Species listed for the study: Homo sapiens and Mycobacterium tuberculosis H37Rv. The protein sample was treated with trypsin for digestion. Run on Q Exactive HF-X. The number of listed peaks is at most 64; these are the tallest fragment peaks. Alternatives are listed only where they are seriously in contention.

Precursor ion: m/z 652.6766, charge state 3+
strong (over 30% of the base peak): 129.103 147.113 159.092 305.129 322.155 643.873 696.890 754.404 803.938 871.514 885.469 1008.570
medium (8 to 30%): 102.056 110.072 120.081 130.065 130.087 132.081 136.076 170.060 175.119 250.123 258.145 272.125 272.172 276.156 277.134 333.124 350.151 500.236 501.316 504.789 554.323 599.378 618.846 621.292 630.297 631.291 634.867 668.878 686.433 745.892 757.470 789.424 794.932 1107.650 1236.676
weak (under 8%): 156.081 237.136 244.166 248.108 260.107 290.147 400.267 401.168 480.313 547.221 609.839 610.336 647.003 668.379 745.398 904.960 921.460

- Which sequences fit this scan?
  * WYVDGVEVHNAK[Carbamidomethyl]TKPR, probability 90%

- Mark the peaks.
  y1 +R (175.119), y2 +P (272.172), y3 +K (400.267), y4 +T (501.316), y5 +K[Carbamidomethyl] (686.433), y6 +A (757.470), y7 +N (871.514), y8 +H (1008.570), y8^2 (504.789), y9 +V (1107.650), y9^2 (554.323), y10 +E (1236.676), y10^2 (618.846), y11^2 +V (668.379), y12^2 +G (696.890), y13^2 +D (754.404), y14^2 +V (803.938), y15^2 +Y (885.469), b2 +WY (350.151), y10-H2O^2 (609.839), y10-NH3^2 (610.336), y13-H2O^2 (745.398), y13-NH3^2 (745.892), y14-H2O^2 (794.932), a2 (322.155), p-NH3^3 (647.003), int(VH) (237.136), int(VDG) (272.125), int(DGVE) (401.168), E immonium (102.056), H immonium (110.072), Y immonium (136.076), W immonium (159.092), y11^2 iso1 (668.878)

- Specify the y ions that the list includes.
  y1, y2, y3, y4, y5, y6, y7, y8, y9, y10, y11, y12, y13, y14 and y15.

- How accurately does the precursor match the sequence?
  The calculated m/z equals 652.6744; accordingly, the error equals +3.4 ppm.